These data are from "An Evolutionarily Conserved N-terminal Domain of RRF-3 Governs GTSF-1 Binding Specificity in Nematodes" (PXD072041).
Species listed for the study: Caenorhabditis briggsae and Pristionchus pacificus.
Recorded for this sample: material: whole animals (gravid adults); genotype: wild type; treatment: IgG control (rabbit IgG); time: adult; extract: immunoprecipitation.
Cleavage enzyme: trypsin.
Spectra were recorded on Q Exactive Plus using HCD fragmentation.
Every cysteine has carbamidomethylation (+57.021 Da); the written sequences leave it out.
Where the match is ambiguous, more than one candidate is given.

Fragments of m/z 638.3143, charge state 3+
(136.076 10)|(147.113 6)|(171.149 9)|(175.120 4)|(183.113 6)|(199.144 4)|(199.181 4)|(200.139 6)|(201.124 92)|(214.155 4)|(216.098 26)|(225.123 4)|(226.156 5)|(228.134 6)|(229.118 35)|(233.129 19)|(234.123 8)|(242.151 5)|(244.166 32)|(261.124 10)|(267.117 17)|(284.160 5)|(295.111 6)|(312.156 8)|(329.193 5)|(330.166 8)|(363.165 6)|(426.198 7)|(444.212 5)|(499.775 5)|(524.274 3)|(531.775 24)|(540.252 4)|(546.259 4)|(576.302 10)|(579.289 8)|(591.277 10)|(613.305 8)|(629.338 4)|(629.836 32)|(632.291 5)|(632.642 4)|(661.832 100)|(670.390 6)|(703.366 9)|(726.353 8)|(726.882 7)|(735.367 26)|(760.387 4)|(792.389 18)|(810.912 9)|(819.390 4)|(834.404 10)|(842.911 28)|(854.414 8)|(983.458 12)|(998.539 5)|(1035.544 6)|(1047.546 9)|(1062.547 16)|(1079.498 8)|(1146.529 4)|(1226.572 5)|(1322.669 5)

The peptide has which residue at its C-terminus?
Lysine, written K.

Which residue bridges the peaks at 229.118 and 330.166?
They sit 101.048 apart, and that matches threonine (T) (residue mass 101.048).

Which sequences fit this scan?
DLTNFPYPSRPM(ox)YAPK, 99%

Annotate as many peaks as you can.
147.113  y1
244.166  y2
1062.547  y9
531.775  y9++
613.305  y10++
1322.669  y11
661.832  y11++
735.367  y12++
792.389  y13++
842.911  y14++
229.118  b2
330.166  b3
444.212  b4
591.277  b5
226.156  y2-H2O
998.539  y9-CH4SO
499.775  y9-CH4SO++
629.836  y11-CH4SO++
703.366  y12-CH4SO++
760.387  y13-CH4SO++
810.912  y14-CH4SO++
834.404  y14-NH3++
312.156  b3-H2O
426.198  b4-H2O
201.124  a2
632.642  p-NH3+++
216.098  internal TN
233.129  internal PY-CO
261.124  internal PY
363.165  internal TNF
136.076  Y immonium
Likely interfering peptide: MYEQFGEAFR (2+, m/z 639.29): y1 175.120, b2 295.111, y5 579.289, y6 726.353, y7 854.414, y8 983.458, y9 1146.529